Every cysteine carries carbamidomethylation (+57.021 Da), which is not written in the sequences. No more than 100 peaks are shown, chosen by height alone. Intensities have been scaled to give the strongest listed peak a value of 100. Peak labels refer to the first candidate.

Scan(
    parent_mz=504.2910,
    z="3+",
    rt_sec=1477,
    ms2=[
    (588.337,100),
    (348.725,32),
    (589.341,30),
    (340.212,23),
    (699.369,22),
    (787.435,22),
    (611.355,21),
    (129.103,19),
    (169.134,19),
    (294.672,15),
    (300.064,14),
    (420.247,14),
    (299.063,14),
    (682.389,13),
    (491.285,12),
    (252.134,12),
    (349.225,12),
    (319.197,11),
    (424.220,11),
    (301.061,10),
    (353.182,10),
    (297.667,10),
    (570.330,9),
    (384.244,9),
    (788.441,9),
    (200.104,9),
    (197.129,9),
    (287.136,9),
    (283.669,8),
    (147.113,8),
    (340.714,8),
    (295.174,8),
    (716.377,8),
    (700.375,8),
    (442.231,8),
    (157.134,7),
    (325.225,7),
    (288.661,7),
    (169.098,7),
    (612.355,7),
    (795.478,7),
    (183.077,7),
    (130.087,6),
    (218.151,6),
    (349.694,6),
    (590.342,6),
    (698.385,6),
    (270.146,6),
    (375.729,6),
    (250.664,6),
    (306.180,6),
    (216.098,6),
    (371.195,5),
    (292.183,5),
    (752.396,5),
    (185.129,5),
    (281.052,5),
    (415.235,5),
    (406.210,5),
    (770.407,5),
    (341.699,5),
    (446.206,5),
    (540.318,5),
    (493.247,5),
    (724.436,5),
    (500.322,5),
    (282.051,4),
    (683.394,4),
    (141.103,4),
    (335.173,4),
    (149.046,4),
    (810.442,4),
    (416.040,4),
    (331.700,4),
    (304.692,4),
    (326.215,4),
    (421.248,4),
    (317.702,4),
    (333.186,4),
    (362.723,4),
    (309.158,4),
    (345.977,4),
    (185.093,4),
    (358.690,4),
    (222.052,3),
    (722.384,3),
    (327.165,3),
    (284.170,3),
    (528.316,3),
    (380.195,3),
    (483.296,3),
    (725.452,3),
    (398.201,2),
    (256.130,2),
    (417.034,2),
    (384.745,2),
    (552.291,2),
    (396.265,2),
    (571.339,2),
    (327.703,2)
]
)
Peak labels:
- 147.113: y1
- 218.151: y2
- 319.197: y3
- 420.247: y4
- 491.285: y5
- 588.337: y6
- 294.672: y6^2+
- 787.435: y8
- 197.129: b2
- 325.225: b3
- 540.318: b5
- 611.355: b6
- 306.180: b6^2+
- 724.436: b7
- 362.723: b7^2+
- 795.478: b8
- 129.103: y1-H2O
- 130.087: y1-NH3
- 570.330: y6-H2O
- 698.385: y7-H2O
- 699.369: y7-NH3
- 349.694: y7-H2O^2+
- 770.407: y8-NH3
- 297.667: b6-NH3^2+
- 169.134: a2
- 141.103: int. PA-CO
- 157.134: int. AI-CO
- 169.098: int. PA
- 185.129: int. AI
- 200.104: int. QA
- 216.098: int. SQ
- 252.134: int. PAT-H2O
- 270.146: int. PAT
- 287.136: int. SQA
- 371.195: int. PATT
- 415.235: int. KSQA
- 442.231: int. PATTA
- 295.174: y6^2+ 13C
- 421.248: y4 13C
- 589.341: y6 13C
- 590.342: y6 13C2
- 612.355: b6 13C
- 700.375: y7-NH3 13C
- 788.441: y8 13C
Suggested sequence: PVKSQAIAQPATTAK (0.99)
Mods: none; Chemical formula: C66H115N19O21; Calculated mass: 1509.8515 Da; Precursor mass error: -0.2 ppm; Matched intensity: 60%; From protein: Alpha-ketoglutarate-dependent dioxygenase alkB homolog 3 (ALKBH3, Q96Q83); Precursor neutral mass: 1509.851 Da

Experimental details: The sample comes from Homo sapiens. Fragmented by HCD.